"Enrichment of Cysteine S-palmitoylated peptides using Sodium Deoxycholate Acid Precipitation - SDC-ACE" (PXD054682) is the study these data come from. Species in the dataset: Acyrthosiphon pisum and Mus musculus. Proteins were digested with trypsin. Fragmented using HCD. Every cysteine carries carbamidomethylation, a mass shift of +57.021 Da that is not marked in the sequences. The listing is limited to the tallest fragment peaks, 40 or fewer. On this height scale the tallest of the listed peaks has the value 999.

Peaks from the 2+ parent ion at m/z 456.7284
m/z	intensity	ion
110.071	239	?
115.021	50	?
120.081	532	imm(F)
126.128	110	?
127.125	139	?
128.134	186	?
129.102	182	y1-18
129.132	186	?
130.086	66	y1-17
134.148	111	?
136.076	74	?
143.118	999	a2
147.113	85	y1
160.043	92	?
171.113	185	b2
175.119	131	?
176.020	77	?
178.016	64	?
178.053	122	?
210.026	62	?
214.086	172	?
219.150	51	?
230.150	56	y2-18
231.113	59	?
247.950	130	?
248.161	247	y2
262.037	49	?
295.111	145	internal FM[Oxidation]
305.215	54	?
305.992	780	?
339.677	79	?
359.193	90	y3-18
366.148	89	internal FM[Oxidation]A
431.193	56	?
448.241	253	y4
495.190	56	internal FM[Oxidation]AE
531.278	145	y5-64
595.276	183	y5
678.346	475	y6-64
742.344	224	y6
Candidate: AVFM[Oxidation]AETK - 99%
PTMs: oxidation on M4
Calculated mass: 911.4423 Da
Error: -0.0 ppm
Intensity explained: 57%
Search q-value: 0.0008
Protein: Argininosuccinate lyase (Asl, Q91YI0)
Location: 394-401
Stretches of unproven order: A1-V2, A5-E6